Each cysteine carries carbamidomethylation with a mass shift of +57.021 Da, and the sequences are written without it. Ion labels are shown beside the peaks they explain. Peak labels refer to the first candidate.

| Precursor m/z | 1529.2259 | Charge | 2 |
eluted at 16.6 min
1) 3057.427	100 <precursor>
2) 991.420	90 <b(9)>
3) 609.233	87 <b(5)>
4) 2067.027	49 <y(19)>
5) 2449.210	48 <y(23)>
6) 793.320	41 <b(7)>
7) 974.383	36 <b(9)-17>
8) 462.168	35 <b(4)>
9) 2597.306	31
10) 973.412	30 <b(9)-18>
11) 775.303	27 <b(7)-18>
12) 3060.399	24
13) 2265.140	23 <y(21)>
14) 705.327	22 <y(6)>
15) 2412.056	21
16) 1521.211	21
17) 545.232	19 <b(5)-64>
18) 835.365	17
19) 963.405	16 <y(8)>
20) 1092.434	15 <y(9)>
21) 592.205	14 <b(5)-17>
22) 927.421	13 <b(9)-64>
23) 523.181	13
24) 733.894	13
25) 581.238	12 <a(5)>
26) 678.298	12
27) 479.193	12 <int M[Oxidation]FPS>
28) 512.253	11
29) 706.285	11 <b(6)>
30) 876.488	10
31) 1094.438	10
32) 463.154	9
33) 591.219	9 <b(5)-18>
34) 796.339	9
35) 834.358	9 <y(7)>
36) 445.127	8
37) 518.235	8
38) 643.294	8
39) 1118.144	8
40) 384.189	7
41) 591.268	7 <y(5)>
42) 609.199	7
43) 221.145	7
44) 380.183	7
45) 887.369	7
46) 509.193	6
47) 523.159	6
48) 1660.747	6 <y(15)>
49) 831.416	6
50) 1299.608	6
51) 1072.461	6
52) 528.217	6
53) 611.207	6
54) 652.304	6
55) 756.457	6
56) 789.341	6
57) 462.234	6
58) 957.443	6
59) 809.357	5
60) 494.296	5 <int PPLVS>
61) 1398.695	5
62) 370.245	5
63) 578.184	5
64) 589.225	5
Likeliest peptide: NAEM[Oxidation]FPSPTPPLVSPTAVIEEENDDSVR
Confidence: 0.90
Modifications: oxidation on M4; Molecular formula: C131H205N33O49S; Precursor error: +2.9 ppm; Share of listed intensity explained: 67%; Cleavages seen: 11 of 27; Source protein: Protein SRL3 (SRL3, P36167); Taxon: Saccharomyces cerevisiae; Precursor neutral mass: 3056.437 Da; Residues whose order the peaks leave open: N1-M4, P8-T9, P10-V13, S14-I19, D24-R28

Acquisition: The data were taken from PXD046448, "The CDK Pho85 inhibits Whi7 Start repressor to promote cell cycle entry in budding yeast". Sample species: Saccharomyces cerevisiae. The sample: genotype: wild type; method: TiO2 phospho enrichment, timsTOF Flex ddaPASEF. The proteins underwent trypsin digestion.